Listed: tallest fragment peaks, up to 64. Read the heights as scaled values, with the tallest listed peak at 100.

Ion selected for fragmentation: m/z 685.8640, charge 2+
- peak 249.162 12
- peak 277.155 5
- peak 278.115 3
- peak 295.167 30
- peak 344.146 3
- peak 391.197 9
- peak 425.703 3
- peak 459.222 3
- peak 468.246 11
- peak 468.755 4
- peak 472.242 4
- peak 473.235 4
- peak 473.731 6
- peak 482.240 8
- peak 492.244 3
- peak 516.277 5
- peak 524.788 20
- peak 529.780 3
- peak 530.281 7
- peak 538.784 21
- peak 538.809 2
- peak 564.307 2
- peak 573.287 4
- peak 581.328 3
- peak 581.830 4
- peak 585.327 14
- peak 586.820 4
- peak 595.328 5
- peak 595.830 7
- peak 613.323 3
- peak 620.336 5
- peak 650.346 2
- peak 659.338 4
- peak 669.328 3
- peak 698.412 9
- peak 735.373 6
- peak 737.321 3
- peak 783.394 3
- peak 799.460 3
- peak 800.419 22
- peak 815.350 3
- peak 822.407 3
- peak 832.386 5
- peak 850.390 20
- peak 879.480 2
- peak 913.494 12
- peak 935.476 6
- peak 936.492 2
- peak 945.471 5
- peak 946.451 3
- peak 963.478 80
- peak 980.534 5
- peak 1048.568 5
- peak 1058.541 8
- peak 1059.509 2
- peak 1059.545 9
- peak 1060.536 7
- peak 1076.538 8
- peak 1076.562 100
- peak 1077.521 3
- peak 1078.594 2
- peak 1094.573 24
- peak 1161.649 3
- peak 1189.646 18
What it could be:
1. LYNTKDDLLLY	0.99
Formula: C64H99N13O20 | Mass error: +0.4 ppm | Matched intensity: 71% | Cleavages seen: 9 of 10 | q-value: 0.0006 | Measured neutral mass: 1369.713 Da | Order not fixed by the main ion series: L1-Y2
Matched peaks: a2 = 249.162 | b2 = 277.155 | internal-YN = 278.115 | y2 = 295.167 | internal-DDL = 344.146 | b3 = 391.197 | b7++ = 425.703 | internal-NTKD = 459.222 | internal-KDDL = 472.242 | b8-H2O++ = 473.235 | b8-NH3++ = 473.731 | b8++ = 482.240 | b4 = 492.244 | b9-H2O++ = 529.780 | b9++ = 538.784 | b10-NH3++ = 586.820 | b10++ = 595.328 | b10++ isotope = 595.830 | b5 = 620.336 | b6 = 735.373 | b7-H2O = 832.386 | b7 = 850.390 | y7 = 879.480 | b8-H2O = 945.471 | b8-NH3 = 946.451 | b8 = 963.478 | y8 = 980.534 | a9 = 1048.568 | b9-H2O = 1058.541 | b9-NH3 = 1059.545 | b9 = 1076.562 | y9 = 1094.573 | a10 = 1161.649 | b10 = 1189.646

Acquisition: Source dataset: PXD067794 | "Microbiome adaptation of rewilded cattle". The sample was obtained from Bos taurus. Sample conditions: material: feces; setting: rewilded free-ranging herd, forest and coastal foraging; extract: microbial cell protein, in-gel tryptic digest. The proteins underwent trypsin digestion. What were the spectra measured on? timsTOF Pro.